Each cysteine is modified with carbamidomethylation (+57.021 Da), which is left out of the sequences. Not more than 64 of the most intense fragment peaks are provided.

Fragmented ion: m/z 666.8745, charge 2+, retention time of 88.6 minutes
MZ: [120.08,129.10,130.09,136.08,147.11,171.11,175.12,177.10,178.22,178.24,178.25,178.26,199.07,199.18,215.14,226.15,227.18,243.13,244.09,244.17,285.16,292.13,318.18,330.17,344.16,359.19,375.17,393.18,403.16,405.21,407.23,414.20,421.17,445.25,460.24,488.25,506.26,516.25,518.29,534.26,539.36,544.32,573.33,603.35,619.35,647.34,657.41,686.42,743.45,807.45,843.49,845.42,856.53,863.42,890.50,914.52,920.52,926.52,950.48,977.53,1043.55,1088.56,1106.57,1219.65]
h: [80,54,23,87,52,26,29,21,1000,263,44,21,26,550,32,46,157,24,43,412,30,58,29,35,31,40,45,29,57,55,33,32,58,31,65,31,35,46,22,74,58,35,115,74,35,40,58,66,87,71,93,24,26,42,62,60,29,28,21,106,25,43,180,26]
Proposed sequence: LIESGFILTDPK (confidence 0.50) / LIESGFLLTDPK (confidence 0.50)
Peak identities (top candidate): 199.18 is a2 | 244.17 is y2 | 1106.57 is y10 | 227.18 is b2 | 573.33 is y5 | 977.53 is y9 | 120.08 is F immonium | 686.42 is y6 | 460.24 is y4 | 890.50 is y8 | 292.13 is int. SGF | 421.17 is int. ESGF | 405.21 is int. SGFI | 129.10 is y1-H2O | 147.11 is y1 | 226.15 is y2-H2O | 1088.56 is y10-H2O | 647.34 is b6 | 359.19 is y3 | 330.17 is int. IES | 619.35 is a6 | 318.18 is int. GFI | 1219.65 is y11 | 130.09 is y1-NH3

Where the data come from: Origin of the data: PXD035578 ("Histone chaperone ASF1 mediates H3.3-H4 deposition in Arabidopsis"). The sample material stems from Arabidopsis thaliana. Experimental condition: strain: Col-0; method: IP-MS, 140 min gradient, Orbitrap. Cleavage enzyme: trypsin. The method of fragmentation was HCD.